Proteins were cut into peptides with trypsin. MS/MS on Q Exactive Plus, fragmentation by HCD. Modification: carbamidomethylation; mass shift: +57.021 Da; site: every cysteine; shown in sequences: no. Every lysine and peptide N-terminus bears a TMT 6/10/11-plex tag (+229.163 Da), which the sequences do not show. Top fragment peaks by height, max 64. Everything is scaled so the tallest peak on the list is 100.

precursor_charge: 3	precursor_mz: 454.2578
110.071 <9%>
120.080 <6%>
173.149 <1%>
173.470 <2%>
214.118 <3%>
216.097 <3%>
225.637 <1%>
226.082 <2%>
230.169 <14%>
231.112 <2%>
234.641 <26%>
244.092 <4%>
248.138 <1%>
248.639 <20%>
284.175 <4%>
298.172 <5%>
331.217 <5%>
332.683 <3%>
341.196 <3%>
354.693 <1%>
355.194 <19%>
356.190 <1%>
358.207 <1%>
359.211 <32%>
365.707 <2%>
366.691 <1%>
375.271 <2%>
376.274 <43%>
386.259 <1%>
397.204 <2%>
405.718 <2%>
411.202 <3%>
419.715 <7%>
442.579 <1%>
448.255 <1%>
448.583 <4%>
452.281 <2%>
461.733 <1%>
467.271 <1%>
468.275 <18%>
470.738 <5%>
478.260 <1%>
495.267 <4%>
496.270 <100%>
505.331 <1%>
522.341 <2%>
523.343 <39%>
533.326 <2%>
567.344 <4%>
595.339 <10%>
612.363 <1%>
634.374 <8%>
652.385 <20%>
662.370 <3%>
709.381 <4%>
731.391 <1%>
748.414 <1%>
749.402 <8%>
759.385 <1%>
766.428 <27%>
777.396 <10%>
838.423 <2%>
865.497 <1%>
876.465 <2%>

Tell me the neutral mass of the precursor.
With 1.00728 as the proton mass, (m/z − 1.00728) × 3 = 1359.752 Da.

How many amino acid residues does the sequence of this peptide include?
It has 7 residues.

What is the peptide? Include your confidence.
EHVNEFK - 0.99

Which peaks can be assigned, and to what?
y1 (376.274) | y2 (523.343) | y3 (652.385) | y4 (766.428) | y5 (865.497) | b1 (359.211) | b2 (496.270) | b2++ (248.639) | b3 (595.339) | b3++ (298.172) | b4 (709.381) | b4++ (355.194) | b5 (838.423) | b5++ (419.715) | y2-H2O (505.331) | y3-H2O (634.374) | y4-H2O (748.414) | y4-NH3 (749.402) | b2-H2O (478.260) | b5-NH3++ (411.202) | a1 (331.217) | a2 (468.275) | a3 (567.344) | precursor-H2O+++ (448.255) | precursor-NH3+++ (448.583) | internal-VN (214.118) | internal-NE-CO (216.097) | internal-NE-H2O (226.082) | internal-NE (244.092) | immonium H (110.071) | immonium F (120.080) | cleaved tag (230.169)

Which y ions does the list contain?
y1, y2, y3, y4 and y5.

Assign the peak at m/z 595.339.
For m/z 595.339, the assignment is b3: the first 3 residues (EHV), charge 1+.

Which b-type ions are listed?
b1, b2, b3, b4 and b5.